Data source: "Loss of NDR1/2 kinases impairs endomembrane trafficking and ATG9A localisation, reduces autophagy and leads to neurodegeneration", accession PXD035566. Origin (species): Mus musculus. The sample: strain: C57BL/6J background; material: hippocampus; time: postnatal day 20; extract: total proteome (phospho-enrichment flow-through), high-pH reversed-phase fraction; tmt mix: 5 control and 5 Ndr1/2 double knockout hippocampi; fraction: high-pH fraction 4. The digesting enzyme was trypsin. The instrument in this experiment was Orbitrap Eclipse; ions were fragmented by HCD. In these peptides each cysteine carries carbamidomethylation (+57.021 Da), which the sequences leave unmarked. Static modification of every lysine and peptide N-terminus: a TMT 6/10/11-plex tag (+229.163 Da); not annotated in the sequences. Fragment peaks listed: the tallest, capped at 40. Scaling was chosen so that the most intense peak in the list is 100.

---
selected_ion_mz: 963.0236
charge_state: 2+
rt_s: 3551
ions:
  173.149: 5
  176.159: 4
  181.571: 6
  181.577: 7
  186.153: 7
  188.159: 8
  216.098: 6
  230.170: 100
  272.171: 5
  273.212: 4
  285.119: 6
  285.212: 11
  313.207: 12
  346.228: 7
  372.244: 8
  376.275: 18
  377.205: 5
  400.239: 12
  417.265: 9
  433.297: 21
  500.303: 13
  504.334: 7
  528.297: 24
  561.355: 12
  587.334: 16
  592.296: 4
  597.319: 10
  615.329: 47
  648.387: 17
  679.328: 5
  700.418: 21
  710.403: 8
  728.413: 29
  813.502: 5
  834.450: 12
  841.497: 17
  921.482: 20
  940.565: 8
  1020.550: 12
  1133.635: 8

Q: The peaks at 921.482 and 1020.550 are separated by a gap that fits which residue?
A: Spacing 99.068 -> valine (V), residue mass 99.068.

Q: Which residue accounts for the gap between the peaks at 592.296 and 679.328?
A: Gap: 87.032 | Match: serine (S) | Residue mass: 87.032

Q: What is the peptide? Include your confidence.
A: M[Oxidation]SQSIIVSGESGAGK (prob. 99%)

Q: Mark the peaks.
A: 230.170 -> tag ion; 615.329 -> b4-CH4SO; 728.413 -> b5-CH4SO; 528.297 -> b3-CH4SO; 433.297 -> y2; 921.482 -> y8; 376.275 -> y1; 841.497 -> b6-CH4SO; 648.387 -> y5; 834.450 -> y7; 400.239 -> b2-CH4SO; 561.355 -> y4; 1020.550 -> y9; 940.565 -> b7-CH4SO; 1133.635 -> y10; 504.334 -> y3; 216.098 -> int SGA; 679.328 -> b4; 377.205 -> b1; 592.296 -> b3